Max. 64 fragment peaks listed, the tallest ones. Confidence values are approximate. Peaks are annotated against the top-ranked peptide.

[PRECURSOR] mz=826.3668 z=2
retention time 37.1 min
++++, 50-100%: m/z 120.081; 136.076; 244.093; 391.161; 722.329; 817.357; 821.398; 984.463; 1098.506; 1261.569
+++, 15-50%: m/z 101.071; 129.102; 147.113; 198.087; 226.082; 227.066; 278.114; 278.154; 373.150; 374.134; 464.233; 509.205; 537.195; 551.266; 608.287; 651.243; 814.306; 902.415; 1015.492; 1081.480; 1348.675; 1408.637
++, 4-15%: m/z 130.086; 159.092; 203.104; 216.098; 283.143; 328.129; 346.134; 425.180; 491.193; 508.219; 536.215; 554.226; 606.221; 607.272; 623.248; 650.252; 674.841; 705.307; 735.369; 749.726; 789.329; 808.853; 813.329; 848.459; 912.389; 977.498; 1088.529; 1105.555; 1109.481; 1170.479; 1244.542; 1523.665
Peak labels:
y1 +K	147.11
y2 +M	278.15
y3 +W	464.23
y4 +S	551.27
y5 +G	608.29
y6 +N	722.33
y7 +V	821.40
y8 +Y	984.46
y9 +N	1098.51
y10 +Y	1261.57
y11 +F	1408.64
y12 +D	1523.67
b2 +QD	244.09
b3 +F	391.16
b4 +Y	554.23
y1-H2O	129.10
y1-NH3	130.09
y6-NH3	705.31
y9-NH3	1081.48
y10-NH3	1244.54
b2-H2O	226.08
b2-NH3	227.07
b3-H2O	373.15
b3-NH3	374.13
b4-H2O	536.22
b4-NH3	537.20
b5-H2O	650.25
b5-NH3	651.24
b6-H2O	813.33
b6-NH3	814.31
b7-H2O	912.39
b10-H2O	1170.48
a1	101.07
a2	216.10
parent-H2O 2+	817.36
int(YN)	278.11
int(FYN)	425.18
Imm-F	120.08
Imm-Y	136.08
Imm-W	159.09
Call: QDFYNYVNGSWMK
Conf.: 0.99
Modified residues: none
Precursor mass error: +3.2 ppm
Matched intensity: 82%
Bond coverage: 12 of 12
Taxon: Cellulophaga lytica
Another precursor seems to contribute: TEDGKEEIIIGSVQELKEEMAK (3+), giving y6 735.37, b7 789.33, y7 848.46, b8 902.42, y8 977.50, b9 1015.49, y9 1105.56, y12 1348.68

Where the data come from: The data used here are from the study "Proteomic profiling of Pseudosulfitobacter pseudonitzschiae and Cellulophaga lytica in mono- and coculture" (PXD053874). Species listed for the study: Cellulophaga lytica and Pseudosulfitobacter pseudonitzschiae. Recorded for this sample: material: cells from agar colonies; medium: RMAR agar (1.2% agar). Proteolysis: trypsin. Measured on Orbitrap Exploris 480 (HCD).